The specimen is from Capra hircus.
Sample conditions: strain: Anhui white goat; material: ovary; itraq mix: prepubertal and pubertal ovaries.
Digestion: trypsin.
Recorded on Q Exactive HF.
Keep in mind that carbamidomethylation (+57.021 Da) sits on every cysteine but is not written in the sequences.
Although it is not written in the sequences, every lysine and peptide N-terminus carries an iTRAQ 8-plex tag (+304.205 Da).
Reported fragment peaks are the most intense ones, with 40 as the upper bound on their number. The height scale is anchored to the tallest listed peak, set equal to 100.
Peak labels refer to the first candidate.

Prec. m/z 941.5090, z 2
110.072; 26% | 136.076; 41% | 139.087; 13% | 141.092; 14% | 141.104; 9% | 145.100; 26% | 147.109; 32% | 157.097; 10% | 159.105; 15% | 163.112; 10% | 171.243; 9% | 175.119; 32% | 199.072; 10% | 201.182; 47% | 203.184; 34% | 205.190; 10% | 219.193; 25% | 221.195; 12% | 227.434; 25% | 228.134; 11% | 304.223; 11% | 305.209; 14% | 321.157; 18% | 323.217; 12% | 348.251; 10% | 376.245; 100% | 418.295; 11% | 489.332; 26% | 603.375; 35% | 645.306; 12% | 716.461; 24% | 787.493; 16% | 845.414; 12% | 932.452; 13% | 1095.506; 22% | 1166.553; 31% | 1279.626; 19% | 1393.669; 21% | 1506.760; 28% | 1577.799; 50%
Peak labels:
175.119  y1
645.306  y5
845.414  y7
932.452  y8
1095.506  y9
1166.553  y10
1279.626  y11
1393.669  y12
1506.760  y13
376.245  b1
489.332  b2
603.375  b3
716.461  b4
787.493  b5
321.157  y2-NH3
348.251  a1
228.134  LN internal
136.076  imm(Y)
ID: ALNLAYSSIYGSYR, 90%
Modified residues: only the fixed ones; Theoretical neutral mass: 1880.9939 Da; Error: +5.1 ppm; Intensity explained: 52%; Bonds covered: 9 of 13; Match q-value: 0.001; Precursor neutral mass: 1881.003 Da